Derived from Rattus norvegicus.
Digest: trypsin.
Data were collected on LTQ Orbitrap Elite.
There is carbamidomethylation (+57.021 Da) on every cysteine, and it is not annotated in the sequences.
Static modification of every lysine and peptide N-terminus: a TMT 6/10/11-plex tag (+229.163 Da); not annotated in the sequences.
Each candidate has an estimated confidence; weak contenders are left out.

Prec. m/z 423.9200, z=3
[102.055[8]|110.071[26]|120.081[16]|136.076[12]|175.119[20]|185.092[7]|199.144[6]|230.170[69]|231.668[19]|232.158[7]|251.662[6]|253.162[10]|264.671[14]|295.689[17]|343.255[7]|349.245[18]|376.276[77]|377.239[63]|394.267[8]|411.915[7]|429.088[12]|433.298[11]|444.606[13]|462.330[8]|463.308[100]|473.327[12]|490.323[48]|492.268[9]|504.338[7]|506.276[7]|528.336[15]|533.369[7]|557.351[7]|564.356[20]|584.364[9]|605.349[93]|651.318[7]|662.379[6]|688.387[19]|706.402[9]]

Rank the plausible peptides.
- FIDTTSK - 0.99

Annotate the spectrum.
{"376.28": "y1", "463.31": "y2", "232.16": "y2^2", "564.36": "y3", "377.24": "b1", "490.32": "b2", "605.35": "b3", "706.40": "b4", "688.39": "b4-H2O", "349.25": "a1", "462.33": "a2", "120.08": "imm(F)", "230.17": "intact tag"}

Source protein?
Large ribosomal subunit protein uL3 (Rpl3, P21531), residues 367 to 373; the same sequence is also encoded elsewhere (other genes: 2).

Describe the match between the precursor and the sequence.
Calculation gives m/z 423.9200, hence an error of 0.0 ppm.

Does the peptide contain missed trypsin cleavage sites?
Zero missed sites.

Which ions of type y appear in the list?
y1, y2 and y3.